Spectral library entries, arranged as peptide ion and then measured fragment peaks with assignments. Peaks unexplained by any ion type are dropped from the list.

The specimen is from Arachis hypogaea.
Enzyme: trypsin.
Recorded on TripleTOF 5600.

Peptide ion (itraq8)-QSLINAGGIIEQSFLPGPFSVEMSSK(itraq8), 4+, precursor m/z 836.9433
[252.133 11] "PGP internal"
[314.148 19] "PFS-H2O internal"
[332.159 13] "PFS internal"
[399.204 30] "PGPF internal"
[433.270 60] "b1+"
[451.316 42] "y1+"
[486.233 12] "PGPFS internal"
[502.290 18] "b2-H2O+"
[520.304 41] "b2+"
[538.351 50] "y2+"
[605.391 14] "a3+"
[615.381 25] "b3-H2O+"
[625.384 75] "y3+"
[633.390 78] "b3+"
[746.477 68] "b4+"
[756.425 53] "y4+"
[860.522 46] "b5+"
[885.473 54] "y5+"
[931.550 27] "b6+"
[988.570 13] "b7+"
[1028.562 12] "b8-NH3+"
[1045.591 22] "b8+"
[1071.576 13] "y7+"
[1130.693 12] "a9+"
[1158.693 100] "b9+"
[1271.771 20] "b10+"
[1469.767 49] "y11+"
Reliability: 99%

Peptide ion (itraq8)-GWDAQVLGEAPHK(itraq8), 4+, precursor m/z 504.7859
[110.069 23] "Imm-H"
[159.089 19] "Imm-W"
[213.159 4] "VL internal"
[235.117 17] "PH internal"
[258.106 11] "GEA internal"
[300.155 12] "LGE internal"
[362.232 52] "b1+"
[371.190 5] "LGEA internal"
[451.316 59] "y1+"
[520.317 15] "a2+"
[548.313 16] "b2+"
[570.364 4] "y2-H2O+"
[588.379 22] "y2+"
[663.341 100] "b3+"
[685.434 30] "y3+"
[734.380 21] "b4+"
[756.466 10] "y4+"
[862.440 27] "b5+"
[942.527 17] "y6+"
[1055.612 17] "y7+"
[1154.689 5] "y8+"
Reliability: 99%